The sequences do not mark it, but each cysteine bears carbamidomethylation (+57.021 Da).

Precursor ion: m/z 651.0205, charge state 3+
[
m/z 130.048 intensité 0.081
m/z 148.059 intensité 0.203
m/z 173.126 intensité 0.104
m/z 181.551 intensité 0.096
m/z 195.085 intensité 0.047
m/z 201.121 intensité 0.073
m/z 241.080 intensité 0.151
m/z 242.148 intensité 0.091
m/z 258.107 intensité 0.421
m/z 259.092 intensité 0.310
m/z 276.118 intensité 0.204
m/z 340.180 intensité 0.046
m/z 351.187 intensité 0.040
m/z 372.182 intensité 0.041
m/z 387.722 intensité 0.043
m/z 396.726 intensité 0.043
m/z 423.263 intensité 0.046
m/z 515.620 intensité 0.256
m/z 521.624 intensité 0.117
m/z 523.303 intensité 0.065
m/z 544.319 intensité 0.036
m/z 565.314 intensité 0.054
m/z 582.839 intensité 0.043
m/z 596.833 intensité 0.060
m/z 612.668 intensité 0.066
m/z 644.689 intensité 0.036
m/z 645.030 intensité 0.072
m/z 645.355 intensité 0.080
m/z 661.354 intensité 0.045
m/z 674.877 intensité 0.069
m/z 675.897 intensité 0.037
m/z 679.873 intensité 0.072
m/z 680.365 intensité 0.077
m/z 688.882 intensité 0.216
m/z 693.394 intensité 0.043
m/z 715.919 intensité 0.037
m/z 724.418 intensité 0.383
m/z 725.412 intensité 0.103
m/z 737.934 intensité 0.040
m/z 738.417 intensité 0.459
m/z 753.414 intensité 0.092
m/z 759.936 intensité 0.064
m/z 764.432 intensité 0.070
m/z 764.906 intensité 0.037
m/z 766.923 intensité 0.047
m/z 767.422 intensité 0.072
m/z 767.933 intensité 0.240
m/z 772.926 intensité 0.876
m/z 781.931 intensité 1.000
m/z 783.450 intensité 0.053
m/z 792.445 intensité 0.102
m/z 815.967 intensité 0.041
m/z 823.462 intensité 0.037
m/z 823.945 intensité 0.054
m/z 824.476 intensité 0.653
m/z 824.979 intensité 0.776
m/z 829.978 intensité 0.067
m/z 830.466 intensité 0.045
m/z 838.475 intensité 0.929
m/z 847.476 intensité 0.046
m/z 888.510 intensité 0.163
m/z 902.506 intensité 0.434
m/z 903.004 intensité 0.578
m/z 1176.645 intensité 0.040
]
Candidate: GHRQLSLPRFPSVSLQE (almost certain)
Mods: none | Formula: C86H139N27O25 | Calculated mass: 1950.0435 Da | Error: -2.0 ppm | Bonds covered: 13 of 16 | Source protein: Proline-rich protein 4 (PRR4, Q16378) | Organism: Homo sapiens
Marked peaks: 148.059 is y1, 276.118 is y2, 680.365 is y12++, 195.085 is b2, 351.187 is b3, 340.180 is b6++, 792.445 is b7, 396.726 is b7++, 523.303 is b9++, 596.833 is b10++, 645.355 is b11++, 688.882 is b12++, 738.417 is b13++, 781.931 is b14++, 838.475 is b15++, 902.506 is b16++, 130.048 is y1-H2O, 258.107 is y2-H2O, 259.092 is y2-NH3, 372.182 is y3-NH3, 661.354 is b6-H2O, 387.722 is b7-H2O++, 679.873 is b12-H2O++, 772.926 is b14-H2O++, 645.030 is precursor-H2O+++, 173.126 is internal LS-CO, 201.121 is internal LS, 242.148 is internal QL, 903.004 is b16++ isotope

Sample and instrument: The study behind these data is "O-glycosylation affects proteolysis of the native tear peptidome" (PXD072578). The sample was taken from Homo sapiens. The sample: material: tear fluid; extract: endogenous peptides (10 kDa filtrate). Enzyme field: none; sample not digested. MS2 spectra: HCD, acquired on Orbitrap Eclipse.